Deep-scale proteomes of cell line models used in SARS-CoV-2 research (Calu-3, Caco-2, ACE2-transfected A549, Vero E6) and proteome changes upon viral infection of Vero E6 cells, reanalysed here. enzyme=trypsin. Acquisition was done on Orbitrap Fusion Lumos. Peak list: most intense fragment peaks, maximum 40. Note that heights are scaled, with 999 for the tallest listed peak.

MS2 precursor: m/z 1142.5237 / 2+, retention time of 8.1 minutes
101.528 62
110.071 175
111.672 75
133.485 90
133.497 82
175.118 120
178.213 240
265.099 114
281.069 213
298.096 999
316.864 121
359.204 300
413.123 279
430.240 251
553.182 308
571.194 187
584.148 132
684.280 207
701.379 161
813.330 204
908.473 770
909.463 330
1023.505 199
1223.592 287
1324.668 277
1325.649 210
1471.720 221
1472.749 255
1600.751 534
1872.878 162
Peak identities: 175.12 is y1 +R; 359.20 is y3 +PS; 430.24 is y4 +A; 908.47 is y9; 1023.51 is y10 +D; 1223.59 is y12 +SI; 1324.67 is y13 +T; 1471.72 is y14 +F; 1600.75 is y15 +E; 298.10 is b2 +C[+57.0215]H; 413.12 is b3 +D; 571.19 is b5 +GT; 684.28 is b6 +I; 813.33 is b7 +E; 553.18 is b5-18; 110.07 is imm(H)
Putative peptide: C[+57.0215]HDGTIEFTSIDAHNGVAPSR (prob. 99%)
Mods: carbamidomethylation on C1
Calculated monoisotopic mass: 2283.0338 Da
Share of listed intensity explained: 70%
Bond coverage: 12 of 20
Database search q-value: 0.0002
Order not fixed by the main ion series: C1-H2, G4-T5, S10-I11, A13-V17, P19-S20